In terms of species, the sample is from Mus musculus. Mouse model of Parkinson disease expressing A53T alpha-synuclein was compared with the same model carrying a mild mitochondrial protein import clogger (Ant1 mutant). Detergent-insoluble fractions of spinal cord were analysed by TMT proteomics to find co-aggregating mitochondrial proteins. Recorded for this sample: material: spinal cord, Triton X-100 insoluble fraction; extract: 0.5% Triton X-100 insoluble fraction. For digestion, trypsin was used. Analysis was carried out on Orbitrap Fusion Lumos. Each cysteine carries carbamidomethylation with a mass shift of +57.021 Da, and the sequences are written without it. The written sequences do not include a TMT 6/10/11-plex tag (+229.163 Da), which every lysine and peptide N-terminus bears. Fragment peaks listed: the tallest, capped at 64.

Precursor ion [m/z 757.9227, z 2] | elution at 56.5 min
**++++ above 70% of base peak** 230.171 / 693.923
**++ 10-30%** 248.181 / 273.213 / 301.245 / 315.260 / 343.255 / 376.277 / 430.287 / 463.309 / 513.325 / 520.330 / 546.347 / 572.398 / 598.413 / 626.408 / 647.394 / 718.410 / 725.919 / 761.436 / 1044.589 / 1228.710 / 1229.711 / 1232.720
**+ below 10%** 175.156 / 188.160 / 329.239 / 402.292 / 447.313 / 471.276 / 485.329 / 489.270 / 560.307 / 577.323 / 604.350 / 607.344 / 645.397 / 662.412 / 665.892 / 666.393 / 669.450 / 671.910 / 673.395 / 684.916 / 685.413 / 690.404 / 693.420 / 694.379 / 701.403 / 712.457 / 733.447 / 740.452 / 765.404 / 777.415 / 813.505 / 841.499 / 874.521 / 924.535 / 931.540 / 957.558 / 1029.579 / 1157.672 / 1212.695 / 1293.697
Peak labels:
mz,ion
230.171,cleaved tag
315.260,a1+
343.255,b1+
376.277,y1+
402.292,a2+
430.287,b2+
463.309,y2+
513.325,b3-CH4SO+
546.347,y3-CH4SO+
577.323,b3+
626.408,b4-CH4SO+
647.394,y4-CH4SO+
662.412,a4+
690.404,b4+
725.919,precursor-CH4SO++
740.452,b5-CH4SO+
761.436,y5-CH4SO+
841.499,b6-CH4SO+
874.521,y6-CH4SO+
Putative peptide: LSM(ox)INTM(ox)SK
Certainty: almost certain, 99%
Precursor error: +3.9 ppm
Matched intensity: 43%
Species: Mus musculus
Measured neutral mass: 1513.831 Da
Residues whose order the peaks leave open: N5-M7
Probable co-eluting peptide: VCALM(ox)SCAK (2+, m/z 757.40): y2+ 447.313, b2+ 489.270, b3+ 560.307, y3+ 607.344, b4+ 673.395, y4+ 694.379